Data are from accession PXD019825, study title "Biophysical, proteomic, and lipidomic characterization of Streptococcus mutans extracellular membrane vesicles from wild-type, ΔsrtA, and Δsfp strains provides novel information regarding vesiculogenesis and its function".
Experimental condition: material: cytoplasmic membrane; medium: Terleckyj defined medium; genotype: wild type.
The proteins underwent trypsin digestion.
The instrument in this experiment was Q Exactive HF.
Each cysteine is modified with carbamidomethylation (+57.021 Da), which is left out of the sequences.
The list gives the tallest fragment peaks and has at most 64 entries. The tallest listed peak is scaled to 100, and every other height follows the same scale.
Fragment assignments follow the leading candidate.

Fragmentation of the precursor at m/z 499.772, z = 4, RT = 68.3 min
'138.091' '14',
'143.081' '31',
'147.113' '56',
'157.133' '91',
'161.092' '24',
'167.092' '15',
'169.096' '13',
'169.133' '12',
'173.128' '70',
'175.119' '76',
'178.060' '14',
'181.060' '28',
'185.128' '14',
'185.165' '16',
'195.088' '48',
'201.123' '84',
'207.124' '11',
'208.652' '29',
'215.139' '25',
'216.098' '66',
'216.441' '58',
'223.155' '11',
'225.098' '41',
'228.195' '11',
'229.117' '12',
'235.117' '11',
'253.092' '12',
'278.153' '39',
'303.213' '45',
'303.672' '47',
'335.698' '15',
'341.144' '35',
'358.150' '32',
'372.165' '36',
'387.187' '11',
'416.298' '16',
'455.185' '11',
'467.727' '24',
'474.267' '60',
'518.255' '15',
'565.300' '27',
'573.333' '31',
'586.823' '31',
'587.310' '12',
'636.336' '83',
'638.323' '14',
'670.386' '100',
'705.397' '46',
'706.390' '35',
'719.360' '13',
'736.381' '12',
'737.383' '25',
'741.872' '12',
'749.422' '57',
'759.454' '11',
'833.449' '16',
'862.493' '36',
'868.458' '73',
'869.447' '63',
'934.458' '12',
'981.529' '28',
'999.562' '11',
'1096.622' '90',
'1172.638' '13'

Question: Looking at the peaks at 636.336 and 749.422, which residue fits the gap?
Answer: For a gap of 113.086, the match is leucine or isoleucine (L/I), with residue mass 113.084.

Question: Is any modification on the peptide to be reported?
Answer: Nope.

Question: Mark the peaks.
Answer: 147.113 -> y1; 173.128 -> a2; 201.123 -> b2; 278.153 -> y2; 372.165 -> internal SHF; 565.300 -> y5; 636.336 -> y6; 749.422 -> y7; 999.562 -> y9; 1096.622 -> y10

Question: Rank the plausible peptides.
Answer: VTSQISHFPHIIASSLMK (high)
Probably mixed in: VLNPQDYPVDLAR (3+, m/z 500.60): 175.119 -> y1; 474.267 -> y4; 573.333 -> y5; 670.386 -> y6; 833.449 -> y7